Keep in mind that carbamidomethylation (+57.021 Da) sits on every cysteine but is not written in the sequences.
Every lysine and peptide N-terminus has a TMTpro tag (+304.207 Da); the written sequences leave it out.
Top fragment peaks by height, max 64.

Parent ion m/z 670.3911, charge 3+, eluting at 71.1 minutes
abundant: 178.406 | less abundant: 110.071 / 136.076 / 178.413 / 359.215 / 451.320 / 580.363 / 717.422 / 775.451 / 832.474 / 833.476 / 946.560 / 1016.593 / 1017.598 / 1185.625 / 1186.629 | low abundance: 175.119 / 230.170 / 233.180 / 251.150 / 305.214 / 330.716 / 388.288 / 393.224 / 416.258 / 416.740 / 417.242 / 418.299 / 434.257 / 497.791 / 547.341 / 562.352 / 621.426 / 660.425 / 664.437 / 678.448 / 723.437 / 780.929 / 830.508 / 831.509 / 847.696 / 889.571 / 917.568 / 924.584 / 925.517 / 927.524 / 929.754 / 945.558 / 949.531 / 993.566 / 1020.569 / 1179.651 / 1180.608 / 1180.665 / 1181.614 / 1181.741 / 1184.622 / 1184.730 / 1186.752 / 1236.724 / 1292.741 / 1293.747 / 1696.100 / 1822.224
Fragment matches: {"y1 +K": 451.320, "y2 +E": 580.363, "y3 +H": 717.422, "y3^2": 359.215, "y4 +I": 830.508, "y5 +Y": 993.566, "b1 +E": 434.257, "b2 +I": 547.341, "b3 +L": 660.425, "b4 +D": 775.451, "b5 +G": 832.474, "b6 +L": 945.558, "b7 +A": 1016.593, "b8 +Y": 1179.651, "b9 +I": 1292.741, "y2-H2O": 562.352, "a6": 917.568, "immonium H": 110.071, "immonium Y": 136.076, "cleaved tag": 305.214, "b5 13C": 833.476, "b9 13C": 1293.747}
What it could be: {"EILDGLAYIHEK": 0.99}
Formula: C80[13C]14H151N17[15N]4O26
Theoretical neutral mass: 2008.1490 Da
Observed mass: 2008.151 Da

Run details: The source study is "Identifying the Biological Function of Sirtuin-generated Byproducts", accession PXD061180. Sample from Homo sapiens. The proteins were cleaved with trypsin. Acquisition details: instrument Orbitrap Fusion Lumos, fragmentation HCD.